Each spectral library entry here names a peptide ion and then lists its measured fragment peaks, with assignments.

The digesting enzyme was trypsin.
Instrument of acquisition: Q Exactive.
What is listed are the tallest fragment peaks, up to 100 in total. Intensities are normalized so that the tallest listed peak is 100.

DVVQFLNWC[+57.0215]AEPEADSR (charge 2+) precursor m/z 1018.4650
171.065 39.7
187.108 9.8 (a2)
215.102 41.0 (b2)
228.135 26.0 (internal VQ)
262.151 68.7 (y2)
314.171 40.8 (b3)
408.804 15.5
411.210 12.4
442.230 14.7 (b4)
448.217 17.0 (y4)
674.314 100.0 (y6)
874.389 51.5 (y8)
1034.432 63.1 (y9)
1220.488 16.9 (y10)
1334.563 56.9 (y11)
1335.547 21.6
1447.624 20.2 (y12)
1448.629 23.4 (y12 M+1)
1594.689 17.7 (y13)
Conf.: almost certain

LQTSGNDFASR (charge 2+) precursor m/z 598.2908
151.456 2.9
175.119 7.3 (y1)
189.088 3.9 (internal TS)
201.124 6.0
208.097 7.3
225.124 16.1 (b2-NH3)
242.151 33.8 (b2)
260.199 5.9
262.152 4.3 (y2)
279.136 5.1
297.122 4.2
333.189 7.1 (y3)
343.195 4.1 (b3)
376.189 16.2
480.259 26.8 (y4)
524.240 4.6
532.744 5.7 (y10-H2O^2)
653.979 4.9
766.351 18.2 (y7)
790.356 5.1
853.386 30.7 (y8)
911.412 5.3
954.432 100.0 (y9)
Conf.: almost certain

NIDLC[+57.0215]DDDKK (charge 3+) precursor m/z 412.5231
86.097 100.0 (Imm-L/I)
86.102 4.0
87.056 22.6 (a1)
88.039 25.0 (Imm-D)
101.071 6.5
102.055 3.4
104.053 21.4
105.065 3.8
110.071 20.0
117.102 3.7
120.081 30.1
129.102 93.8 (y1-H2O)
130.086 21.1 (y1-NH3)
133.043 7.5 (Imm-C(cam))
136.076 31.0
138.107 11.5 (y2^2)
141.102 19.9
147.112 31.2 (y1)
155.117 12.8
157.097 15.6
159.091 6.3
159.112 70.7
166.086 3.8
170.060 6.1
173.129 5.2
175.118 7.4
183.112 11.4
184.095 3.8
187.107 13.0 (y3-NH3^2)
195.621 4.0 (y3^2)
200.139 47.7 (a2)
201.123 54.0
223.155 5.5
228.134 5.0 (b2)
229.119 4.3
247.073 3.8
251.151 4.2
271.141 6.1
275.206 16.1 (y2)
309.106 4.2
338.182 20.9
378.170 4.6
394.124 5.0
447.698 3.9
504.716 6.9 (y8^2)
506.113 4.5 (internal C[+57.0215]DDD)
575.283 4.0
578.300 6.4
595.323 4.5
620.282 4.3 (y5)
639.298 41.2
666.318 17.1
693.320 10.2
780.315 18.3 (y6)
Conf.: almost certain

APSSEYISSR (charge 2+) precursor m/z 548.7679
157.098 11.9 (internal PS-CO)
169.097 11.4 (b2)
175.120 19.0 (y1)
183.150 10.7
185.092 10.6 (internal PS)
187.072 7.9
201.088 11.8
207.113 13.2
227.066 8.8
244.094 17.5
306.697 15.0
349.184 30.2 (y3)
402.249 13.8
612.382 73.6
625.325 35.2
754.354 35.3
841.406 48.7 (y7)
853.408 18.3
928.439 100.0 (y8)
1025.493 12.3 (y9)
Conf.: almost certain

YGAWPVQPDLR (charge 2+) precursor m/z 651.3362
159.092 53.0 (Imm-W)
169.134 6.5 (internal PV-CO)
170.060 5.2
175.119 7.5 (y1)
185.165 1.2
187.087 3.7
193.097 3.2 (a2)
197.129 4.4 (internal PV)
215.140 1.6
221.093 29.1 (b2)
221.113 1.3
230.129 5.5 (internal AW-CO)
247.108 1.7
258.124 3.6 (internal AW)
271.178 1.1 (y2-NH3)
288.204 37.8 (y2)
292.130 21.5 (b3)
315.144 1.2 (internal GAW)
319.140 3.5
325.188 8.8 (internal PVQ)
338.189 1.0
383.208 1.2 (internal WPV)
389.181 1.0
412.736 3.3 (y7^2)
433.184 2.4
450.215 11.6 (a4)
478.209 7.0 (b4)
483.259 3.9 (y4-NH3)
500.283 10.7 (y4)
610.333 1.0 (y5-H2O)
611.315 1.5 (y5-NH3)
628.346 9.0 (y5)
723.347 1.1
727.415 7.8 (y6)
807.435 1.5 (y7-NH3)
824.464 100.0 (y7)
1010.543 4.5 (y8)
1138.604 3.8 (y10)
Conf.: almost certain

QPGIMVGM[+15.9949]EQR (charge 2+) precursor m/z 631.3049
155.082 9.2 (internal PG)
158.092 5.6 (y1-NH3)
175.119 32.6 (y1)
180.113 16.2
181.098 6.8
183.114 4.5
201.123 6.0
203.121 7.6
208.109 69.0 (b2-H2O)
209.092 19.9 (b2-NH3)
215.139 4.4
226.120 5.5 (b2)
265.129 7.3 (b3-H2O)
268.168 5.8 (internal PGI)
288.203 5.6
302.156 4.5 (internal GIM)
303.178 41.6 (y2)
350.220 5.2
351.165 5.6
351.204 100.0
378.215 9.6 (b4-H2O)
379.153 4.8
379.199 100.0 (b4-NH3)
418.117 4.7
510.241 9.1 (b5-NH3)
530.306 9.9
572.281 68.6 (y5-CH4SO)
590.303 50.6
590.805 57.6
622.306 37.9 (parent-H2O^2)
636.278 65.6 (y5)
637.273 32.8
671.349 46.3 (y6-CH4SO)
696.246 15.7
735.349 42.8 (y6)
757.431 8.8
785.374 6.6
795.308 7.0
802.387 70.8 (y7-CH4SO)
866.387 47.5 (y7)
868.381 15.1
885.487 19.4
886.478 7.5
916.481 6.4
972.492 34.7 (y9-CH4SO)
974.489 14.3
981.405 8.3
1036.488 21.8 (y9)
Conf.: almost certain